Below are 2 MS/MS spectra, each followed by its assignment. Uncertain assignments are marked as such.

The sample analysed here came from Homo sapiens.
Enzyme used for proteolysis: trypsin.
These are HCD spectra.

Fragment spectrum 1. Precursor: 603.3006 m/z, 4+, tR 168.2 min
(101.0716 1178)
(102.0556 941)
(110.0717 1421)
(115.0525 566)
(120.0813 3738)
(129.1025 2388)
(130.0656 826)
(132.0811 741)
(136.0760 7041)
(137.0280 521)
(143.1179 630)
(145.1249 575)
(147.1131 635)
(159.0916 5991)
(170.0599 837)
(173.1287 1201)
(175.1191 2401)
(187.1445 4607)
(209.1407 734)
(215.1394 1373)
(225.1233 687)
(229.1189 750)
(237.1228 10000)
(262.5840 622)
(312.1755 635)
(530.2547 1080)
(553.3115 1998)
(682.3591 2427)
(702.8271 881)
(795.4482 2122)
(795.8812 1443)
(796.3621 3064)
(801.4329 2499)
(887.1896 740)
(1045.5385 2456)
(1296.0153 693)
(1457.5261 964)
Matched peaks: Q immonium = 101.0716 | E immonium = 102.0556 | H immonium = 110.0717 | Y immonium = 136.0760 | W immonium = 159.0916 | y1 = 175.1191 | a2 = 237.1228 | y2 = 312.1755 | y4 = 553.3115 | y5 = 682.3591 | y6 = 795.4482 | y13 2+ = 801.4329 | y8 = 1045.5385
First choice: TYWEDNKN[+0.9840]SLISYLEQIHR
Chance of being right: 80%
Also possible: TYWEDN[+0.9840]KNSLISYLEQIHR (10%)

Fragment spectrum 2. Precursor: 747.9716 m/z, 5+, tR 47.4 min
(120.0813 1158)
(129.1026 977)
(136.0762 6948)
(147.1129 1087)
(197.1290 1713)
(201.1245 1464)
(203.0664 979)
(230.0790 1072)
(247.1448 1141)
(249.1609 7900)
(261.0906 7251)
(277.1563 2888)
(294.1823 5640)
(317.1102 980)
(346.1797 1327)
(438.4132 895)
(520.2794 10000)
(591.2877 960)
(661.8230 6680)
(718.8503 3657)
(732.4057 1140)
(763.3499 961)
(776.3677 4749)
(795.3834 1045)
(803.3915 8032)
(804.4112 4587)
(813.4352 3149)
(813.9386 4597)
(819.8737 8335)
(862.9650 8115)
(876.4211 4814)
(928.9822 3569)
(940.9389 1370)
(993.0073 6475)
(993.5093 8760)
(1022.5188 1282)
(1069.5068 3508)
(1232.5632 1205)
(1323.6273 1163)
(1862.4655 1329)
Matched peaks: F immonium = 120.0813 | y1-H2O = 129.1026 | Y immonium = 136.0762 | y1 = 147.1129 | internal-SL = 201.1245 | internal-SD = 203.0664 | internal-DN = 230.0790 | a2 = 249.1609 | internal-ME = 261.0906 | b2 = 277.1563 | y2 = 294.1823 | internal-SDN = 317.1102 | b3-H2O = 346.1797 | y4 = 520.2794 | y12 2+ = 661.8230 | y13 2+ = 718.8503 | b7-NH3 = 732.4057 | y14 2+ = 776.3677 | y7 = 803.3915 | b14 2+ = 813.4352 | b14 2+ iso1 = 813.9386 | y15 2+ = 819.8737 | b15 2+ = 862.9650 | y16 2+ = 876.4211 | y17 2+ = 940.9389 | b17 2+ = 993.0073 | b17 2+ iso1 = 993.5093 | y9 = 1069.5068
First choice: LYSLGKSVESRELYVMEISDNPGVHEPGEPEFK
Chance of being right: 90%
Modifications: none
Chemical formula: C166H255N41O55S